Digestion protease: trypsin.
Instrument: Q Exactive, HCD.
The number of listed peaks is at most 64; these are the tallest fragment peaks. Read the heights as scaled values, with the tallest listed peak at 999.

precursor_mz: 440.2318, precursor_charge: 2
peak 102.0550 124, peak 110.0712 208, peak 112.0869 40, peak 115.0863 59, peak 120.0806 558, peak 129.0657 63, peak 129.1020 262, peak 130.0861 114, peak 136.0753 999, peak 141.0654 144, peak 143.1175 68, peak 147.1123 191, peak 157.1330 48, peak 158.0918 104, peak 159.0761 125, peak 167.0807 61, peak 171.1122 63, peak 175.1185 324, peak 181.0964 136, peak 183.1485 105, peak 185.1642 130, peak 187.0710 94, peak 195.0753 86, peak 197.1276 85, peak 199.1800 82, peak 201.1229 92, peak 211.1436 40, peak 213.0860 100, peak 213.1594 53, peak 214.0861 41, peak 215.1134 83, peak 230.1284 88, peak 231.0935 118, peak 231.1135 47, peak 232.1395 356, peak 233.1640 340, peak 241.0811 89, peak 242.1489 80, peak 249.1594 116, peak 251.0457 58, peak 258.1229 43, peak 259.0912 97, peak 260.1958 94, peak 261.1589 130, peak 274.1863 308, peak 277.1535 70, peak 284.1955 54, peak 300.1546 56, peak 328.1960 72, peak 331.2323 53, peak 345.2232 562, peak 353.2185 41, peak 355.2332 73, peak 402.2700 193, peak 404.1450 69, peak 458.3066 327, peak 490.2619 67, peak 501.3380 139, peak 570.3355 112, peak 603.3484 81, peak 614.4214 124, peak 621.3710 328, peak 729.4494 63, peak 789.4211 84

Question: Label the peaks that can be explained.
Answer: 102.0550 [a1+], 112.0869 [immonium R-NH3], 136.0753 [immonium Y], 158.0918 [y1-NH3+], 175.1185 [y1+], 215.1134 [y2-NH3+], 231.0935 [a2+], 232.1395 [y2+], 241.0811 [b2-H2O+], 259.0912 [b2+], 284.1955 [int(LLG)], 328.1960 [y3-NH3+], 345.2232 [y3+], 404.1450 [b3-H2O+], 458.3066 [y4+], 621.3710 [y5+]

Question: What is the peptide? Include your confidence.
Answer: EEYLLGR
Match confidence: very high
Could also be: none

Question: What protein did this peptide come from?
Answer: Cwc25 (Cwc25, Q9VQF5), residues 89 to 95.

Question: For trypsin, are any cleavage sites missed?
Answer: No site was missed.

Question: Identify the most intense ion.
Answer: m/z 136.0753 is assigned as immonium Y, that is, the immonium ion of tyrosine.

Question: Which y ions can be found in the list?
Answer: y1, y2, y3, y4 and y5.